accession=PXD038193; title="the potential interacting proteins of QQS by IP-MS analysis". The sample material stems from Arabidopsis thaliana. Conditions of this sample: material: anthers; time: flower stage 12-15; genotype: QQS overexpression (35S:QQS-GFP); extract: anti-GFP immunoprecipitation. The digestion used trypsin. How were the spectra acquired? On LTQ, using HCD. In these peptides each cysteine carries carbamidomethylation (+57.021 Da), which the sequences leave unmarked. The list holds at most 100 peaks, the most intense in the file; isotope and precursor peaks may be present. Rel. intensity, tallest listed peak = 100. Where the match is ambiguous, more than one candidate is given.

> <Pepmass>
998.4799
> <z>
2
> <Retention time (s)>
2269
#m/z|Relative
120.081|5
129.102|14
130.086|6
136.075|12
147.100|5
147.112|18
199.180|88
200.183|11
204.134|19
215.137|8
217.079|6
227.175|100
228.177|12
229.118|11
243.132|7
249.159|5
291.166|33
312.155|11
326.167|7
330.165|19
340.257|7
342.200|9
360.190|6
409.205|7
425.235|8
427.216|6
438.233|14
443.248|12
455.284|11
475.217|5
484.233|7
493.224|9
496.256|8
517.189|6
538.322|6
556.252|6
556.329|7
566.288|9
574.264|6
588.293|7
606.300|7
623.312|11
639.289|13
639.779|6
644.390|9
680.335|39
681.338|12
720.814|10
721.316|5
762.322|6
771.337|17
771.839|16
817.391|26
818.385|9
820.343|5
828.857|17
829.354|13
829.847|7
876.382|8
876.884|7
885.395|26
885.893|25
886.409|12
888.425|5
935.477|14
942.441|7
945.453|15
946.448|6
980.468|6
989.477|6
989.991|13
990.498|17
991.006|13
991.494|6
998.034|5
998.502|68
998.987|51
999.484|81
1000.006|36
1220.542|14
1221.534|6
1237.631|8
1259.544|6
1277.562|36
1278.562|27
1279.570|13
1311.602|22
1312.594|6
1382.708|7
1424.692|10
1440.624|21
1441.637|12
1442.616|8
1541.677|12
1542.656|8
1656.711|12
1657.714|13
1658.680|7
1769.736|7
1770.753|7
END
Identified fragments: F immonium 120.081; y1-H2O 129.102; y1-NH3 130.086; Y immonium 136.075; y1 147.112; a2 199.180; a2 M+1 200.183; y2 204.134; internal-DT 217.079; b2 227.175; b2 M+1 228.177; internal-ID 229.118; y3 291.166; internal-IDT-H2O 312.155; internal-IDT 330.165; b3 340.257; internal-IID 342.200; y4 438.233; internal-IIDT 443.248; b4 455.284; internal-IDTY 493.224; b5-H2O 538.322; b5 556.329; y6 566.288; y7 623.312; y14²⁺ 639.289; y8 680.335; y8 M+1 681.338; y15²⁺ 720.814; y15²⁺ M+1 721.316; y16²⁺ 771.337; y16²⁺ M+1 771.839; y9 817.391; y17-NH3²⁺ 820.343; y17²⁺ 828.857; y17²⁺ M+1 829.354; y18-H2O²⁺ 876.382; y18-H2O²⁺ M+1 876.884; y18²⁺ 885.395; y18²⁺ M+1 885.893; y10 888.425; y11 945.453; y11 M+1 946.448; precursor-H2O²⁺ 989.477; y13 1220.542; y14-H2O 1259.544; y14 1277.562; y14 M+1 1278.562; y14 M+2 1279.570; y15 1440.624; y15 M+1 1441.637; y16 1541.677; y17 1656.711; y17 M+1 1657.714
Ranked matches:
1) IIIDTYGGW(+31.99)GAHGGGAFSGK (prob. 0.90)
Modified residues: dioxidation on W9; Chemical formula: C90H130N24O28; Precursor mass error: -1.7 ppm; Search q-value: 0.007; Neutral mass: 1994.945 Da; Residues the ladder does not order: G8-W9, G15-A16